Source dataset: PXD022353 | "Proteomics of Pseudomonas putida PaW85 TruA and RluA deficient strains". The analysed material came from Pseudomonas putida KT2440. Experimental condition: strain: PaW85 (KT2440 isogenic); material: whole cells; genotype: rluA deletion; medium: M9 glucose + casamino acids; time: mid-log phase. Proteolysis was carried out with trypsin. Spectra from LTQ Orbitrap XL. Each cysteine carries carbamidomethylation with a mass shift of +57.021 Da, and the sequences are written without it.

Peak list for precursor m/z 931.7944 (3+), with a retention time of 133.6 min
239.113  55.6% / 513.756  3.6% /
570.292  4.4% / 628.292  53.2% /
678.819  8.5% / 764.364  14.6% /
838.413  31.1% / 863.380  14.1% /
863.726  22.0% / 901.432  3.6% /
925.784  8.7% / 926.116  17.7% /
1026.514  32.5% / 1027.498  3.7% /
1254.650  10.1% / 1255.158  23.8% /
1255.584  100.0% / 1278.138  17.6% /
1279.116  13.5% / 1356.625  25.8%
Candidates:
1) HTPYQQSALIANITPGEAHGGQAFER: 0.90
Cleavages seen: 7 of 25
Species: Pseudomonas putida
Labelled peaks: 239.113 [b2], 513.756 [b9^2], 570.292 [b10^2], 628.292 [y12^2], 678.819 [y13^2], 764.364 [y7], 838.413 [b16-NH3^2], 901.432 [y8], 925.784 [p-H2O^3], 926.116 [p-NH3^3], 1026.514 [b9], 1255.584 [y12], 1278.138 [y24^2], 1356.625 [y13]